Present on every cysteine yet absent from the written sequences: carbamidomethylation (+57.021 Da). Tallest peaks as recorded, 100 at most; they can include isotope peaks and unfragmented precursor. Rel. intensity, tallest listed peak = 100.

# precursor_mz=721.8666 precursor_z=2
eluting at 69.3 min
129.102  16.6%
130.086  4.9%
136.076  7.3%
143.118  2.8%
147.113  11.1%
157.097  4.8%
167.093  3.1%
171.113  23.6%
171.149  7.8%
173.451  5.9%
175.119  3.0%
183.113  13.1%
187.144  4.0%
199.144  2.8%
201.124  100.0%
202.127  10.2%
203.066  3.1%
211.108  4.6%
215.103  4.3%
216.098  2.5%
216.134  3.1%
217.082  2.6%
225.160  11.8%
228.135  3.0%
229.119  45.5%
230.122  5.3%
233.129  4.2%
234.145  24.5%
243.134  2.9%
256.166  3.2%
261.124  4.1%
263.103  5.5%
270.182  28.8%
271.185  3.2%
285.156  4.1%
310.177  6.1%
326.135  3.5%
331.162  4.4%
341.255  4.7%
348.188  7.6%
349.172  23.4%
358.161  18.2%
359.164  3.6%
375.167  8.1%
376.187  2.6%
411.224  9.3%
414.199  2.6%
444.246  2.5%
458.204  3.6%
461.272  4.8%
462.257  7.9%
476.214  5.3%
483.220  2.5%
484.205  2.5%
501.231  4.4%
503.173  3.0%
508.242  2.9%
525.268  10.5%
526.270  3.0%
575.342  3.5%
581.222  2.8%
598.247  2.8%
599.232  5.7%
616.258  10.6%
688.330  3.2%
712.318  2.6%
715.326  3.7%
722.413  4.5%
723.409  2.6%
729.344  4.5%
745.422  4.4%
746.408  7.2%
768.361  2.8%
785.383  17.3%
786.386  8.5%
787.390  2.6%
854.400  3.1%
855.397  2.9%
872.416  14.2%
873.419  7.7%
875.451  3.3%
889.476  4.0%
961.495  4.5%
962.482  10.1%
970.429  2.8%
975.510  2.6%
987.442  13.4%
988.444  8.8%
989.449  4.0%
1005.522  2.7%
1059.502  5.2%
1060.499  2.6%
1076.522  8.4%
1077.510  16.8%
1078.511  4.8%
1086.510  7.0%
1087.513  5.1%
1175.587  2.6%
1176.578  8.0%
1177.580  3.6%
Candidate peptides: {"DLKVDSPYNTYK": 0.90}
Theoretical neutral mass: 1441.7089 Da; Intensity explained: 46%; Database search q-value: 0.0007; Protein: Endolytic murein transglycosylase (mltG, A0A2N6TJK6); Organism: Fusobacterium nucleatum; Precursor neutral mass: 1441.719 Da; Order taken from the database: D1-L2
Ion assignments: 201.124 is a2, 229.119 is b2, 785.383 is y6, 129.102 is y1-18, 872.416 is y7, 987.442 is y8, 147.113 is y1, 525.268 is y4, 202.127 is a2 iso1, 411.224 is y3, 988.444 is y8 iso1, 786.386 is y6 iso1, 375.167 is int PYN, 873.419 is y7 iso1, 136.076 is immonium Y, 1086.510 is y9, 310.177 is y2, 476.214 is int PYNT, 230.122 is b2 iso1, 1087.513 is y9 iso1, 130.086 is y1-17, 341.255 is int LKV, 211.108 is b2-18, 989.449 is y8 iso2, 688.330 is y5, 854.400 is y7-18, 526.270 is y4 iso1, 855.397 is y7-18 iso1, 508.242 is y4-17, 768.361 is y6-17, 787.390 is y6 iso2

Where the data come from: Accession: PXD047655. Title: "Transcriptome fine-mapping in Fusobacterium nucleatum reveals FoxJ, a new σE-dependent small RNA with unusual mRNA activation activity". The analysed material came from Fusobacterium nucleatum subsp. nucleatum ATCC 23726. Conditions of this sample: strain: ATCC 23726; material: cells; genome: NZ_CP028109.1. Digest: trypsin. Note that the data were acquired on Orbitrap Fusion with HCD fragmentation.